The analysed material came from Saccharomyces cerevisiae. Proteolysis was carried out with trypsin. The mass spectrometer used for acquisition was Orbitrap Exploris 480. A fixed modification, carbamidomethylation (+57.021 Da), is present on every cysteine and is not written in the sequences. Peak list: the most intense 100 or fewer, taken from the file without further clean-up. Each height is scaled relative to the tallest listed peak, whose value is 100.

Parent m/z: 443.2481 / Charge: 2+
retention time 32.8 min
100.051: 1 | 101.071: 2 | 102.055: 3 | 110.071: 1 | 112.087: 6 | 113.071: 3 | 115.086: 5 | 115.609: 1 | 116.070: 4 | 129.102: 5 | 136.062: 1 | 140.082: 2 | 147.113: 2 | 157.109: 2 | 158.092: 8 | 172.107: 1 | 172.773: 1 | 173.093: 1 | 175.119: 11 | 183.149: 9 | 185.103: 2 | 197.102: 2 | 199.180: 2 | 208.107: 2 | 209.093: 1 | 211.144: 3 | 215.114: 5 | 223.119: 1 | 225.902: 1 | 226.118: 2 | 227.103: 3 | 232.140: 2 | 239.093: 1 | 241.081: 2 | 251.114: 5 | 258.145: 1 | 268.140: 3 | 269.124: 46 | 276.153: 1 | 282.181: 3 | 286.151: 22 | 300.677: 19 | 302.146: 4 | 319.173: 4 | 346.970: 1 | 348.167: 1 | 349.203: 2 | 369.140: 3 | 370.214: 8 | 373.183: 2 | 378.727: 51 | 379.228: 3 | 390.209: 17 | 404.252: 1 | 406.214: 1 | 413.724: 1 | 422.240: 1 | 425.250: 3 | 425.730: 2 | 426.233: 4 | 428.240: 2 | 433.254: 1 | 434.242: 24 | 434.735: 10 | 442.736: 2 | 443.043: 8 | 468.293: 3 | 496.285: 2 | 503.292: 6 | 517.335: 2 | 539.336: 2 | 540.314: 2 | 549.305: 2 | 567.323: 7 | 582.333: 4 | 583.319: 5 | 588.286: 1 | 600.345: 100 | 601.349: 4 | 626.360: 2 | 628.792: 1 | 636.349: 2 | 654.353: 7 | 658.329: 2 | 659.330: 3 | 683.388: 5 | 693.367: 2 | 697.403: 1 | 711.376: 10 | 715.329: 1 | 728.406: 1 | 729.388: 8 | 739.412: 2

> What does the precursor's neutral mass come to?
884.482 Da. Working: subtract the proton mass 1.00728 from the m/z, then multiply by 2.

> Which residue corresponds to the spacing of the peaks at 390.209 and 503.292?
Observed 113.083, residue mass 113.084, matched to leucine or isoleucine (L/I).

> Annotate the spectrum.
  175.119 y1 +R
  232.140 y2 +G
  319.173 y3 +S
  390.209 y4 +A
  503.292 y5 +I
  600.345 y6 +P
  300.677 y6^2
  378.727 y7^2 +R
  286.151 b2 +ER
  496.285 b4 +PI
  567.323 b5 +A
  654.353 b6 +S
  711.376 b7 +G
  157.109 y1-H2O
  158.092 y1-NH3
  215.114 y2-NH3
  302.146 y3-NH3
  373.183 y4-NH3
  582.333 y6-H2O
  583.319 y6-NH3
  739.412 y7-NH3
  370.214 y7-NH3^2
  268.140 b2-H2O
  269.124 b2-NH3
  636.349 b6-H2O
  693.367 b7-H2O
  102.055 a1
  468.293 a4
  626.360 a6
  434.242 precursor-H2O^2
  434.735 precursor-NH3^2
  183.149 int PI-CO
  211.144 int PI
  282.181 int PIA
  426.233 int PIASG
  112.087 imm. R-NH3
  379.228 y7^2+i
  601.349 y6+i

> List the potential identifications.
ERPIASGR (confidence 99%)

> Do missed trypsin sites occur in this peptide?
No site was missed.

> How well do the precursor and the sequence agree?
Calculation gives m/z 443.2487, hence an error of -1.3 ppm.